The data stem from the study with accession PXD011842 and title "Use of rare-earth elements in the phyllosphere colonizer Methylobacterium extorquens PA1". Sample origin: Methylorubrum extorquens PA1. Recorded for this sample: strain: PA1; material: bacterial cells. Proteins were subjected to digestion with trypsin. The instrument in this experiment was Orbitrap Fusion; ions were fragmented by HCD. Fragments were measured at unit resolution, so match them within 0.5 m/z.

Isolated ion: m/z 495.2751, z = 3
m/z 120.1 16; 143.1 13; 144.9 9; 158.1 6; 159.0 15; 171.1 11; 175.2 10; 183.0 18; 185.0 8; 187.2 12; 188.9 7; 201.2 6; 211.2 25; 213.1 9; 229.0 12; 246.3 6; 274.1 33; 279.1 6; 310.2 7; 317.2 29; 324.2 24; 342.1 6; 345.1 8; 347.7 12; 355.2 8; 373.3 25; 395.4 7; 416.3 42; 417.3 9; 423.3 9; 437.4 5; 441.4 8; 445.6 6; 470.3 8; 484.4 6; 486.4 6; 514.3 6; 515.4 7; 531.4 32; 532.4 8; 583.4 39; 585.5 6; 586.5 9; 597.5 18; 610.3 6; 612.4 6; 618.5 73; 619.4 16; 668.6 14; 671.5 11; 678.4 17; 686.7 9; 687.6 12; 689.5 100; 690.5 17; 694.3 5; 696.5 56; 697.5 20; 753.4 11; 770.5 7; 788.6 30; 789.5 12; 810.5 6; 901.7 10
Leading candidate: SGEVPLLVASDVAAR
ID confidence: very high, 99%
Elemental formula: C64H110N18O22
Calculated mass: 1482.8042 Da
Intensity explained: 58%
Backbone bonds with an ion: 12 of 14
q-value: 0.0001
Observed mass: 1482.803 Da
Stretches of unproven order: S1-E3
Ions assigned:
y1-NH3: 158.1
y1: 175.2
y2: 246.3
b3: 274.1
y3: 317.2
b4-H2O: 355.2
b4: 373.3
y4: 416.3
y4 isotope: 417.3
b5: 470.3
y5-NH3: 514.3
y5: 531.4
y5 isotope: 532.4
b6: 583.4
y6: 618.5
y6 isotope: 619.4
y7: 689.5
y7 isotope: 690.5
b7: 696.5
b7 isotope: 697.5
y8-H2O: 770.5
y8: 788.6
y8 isotope: 789.5